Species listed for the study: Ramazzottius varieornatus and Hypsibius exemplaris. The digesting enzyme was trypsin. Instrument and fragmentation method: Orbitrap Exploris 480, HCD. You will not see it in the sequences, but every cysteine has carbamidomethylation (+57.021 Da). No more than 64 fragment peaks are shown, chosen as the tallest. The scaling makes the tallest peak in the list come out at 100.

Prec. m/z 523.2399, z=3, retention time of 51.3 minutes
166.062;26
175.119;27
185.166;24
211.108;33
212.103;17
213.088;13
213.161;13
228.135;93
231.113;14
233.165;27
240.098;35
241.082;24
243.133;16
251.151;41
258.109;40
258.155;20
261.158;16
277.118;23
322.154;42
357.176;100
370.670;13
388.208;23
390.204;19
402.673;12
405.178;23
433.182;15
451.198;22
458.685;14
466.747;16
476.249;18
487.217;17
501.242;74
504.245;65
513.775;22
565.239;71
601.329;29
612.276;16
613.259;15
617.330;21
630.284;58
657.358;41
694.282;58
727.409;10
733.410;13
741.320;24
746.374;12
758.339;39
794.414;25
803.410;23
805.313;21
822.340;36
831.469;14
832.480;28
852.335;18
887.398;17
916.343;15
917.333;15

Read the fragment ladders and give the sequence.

The precursor's neutral mass is 1566.698 Da, given m/z 523.2399 and charge 3+.

With water plus a proton (19.018) as the starting point, the y ladder from the C-terminus reads:
y1 175.119: +156.101 = R
y2 322.154: +147.035 = M(+15.99)
y3 451.198: +129.044 = E
y4 565.239: +114.041 = N
y5 694.282: +129.043 = E
y6 822.340: +128.058 = Q
From the final y ion to the whole peptide (MH+): 745.37 = an unread stretch

b series, N-terminal end first, starting from the mass of a proton (1.007):
b2 228.135: +227.128 = a mass that would fit A + R, or L/I + N, or Q + V
b3 357.176: +129.041 = E
b4 504.245: +147.069 = F
b5 617.330: +113.085 = L/I
b6 746.374: +129.044 = E

Result: [227.128]EFLEQENEM[Oxidation]R, incomplete where a mass is shown. Mass does not tell L from I, so L stands for either.

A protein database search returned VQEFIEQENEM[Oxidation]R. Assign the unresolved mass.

- VQ: calculated 227.127, observed 227.128
Total: 1566.698 Da calculated, 1566.698 Da from the precursor.

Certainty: firm
Explained peaks: y(1) 175.119; y(2) 322.154; y(3) 451.198; y(4) 565.239; y(5) 694.282; y(6) 822.340; b(2) 228.135; b(3) 357.176; b(4) 504.245; b(5) 617.330; b(6) 746.374; y(2)-64 258.155; y(3)-18 433.182; y(4)-64 501.242; y(5)-64 630.284; y(6)-64 758.339; y(6)-17 805.313; y(6)-18(2+) 402.673; b(2)-17 211.108; b(4)-17 487.217; a(4) 476.249; EFI internal 390.204; QEF internal 405.178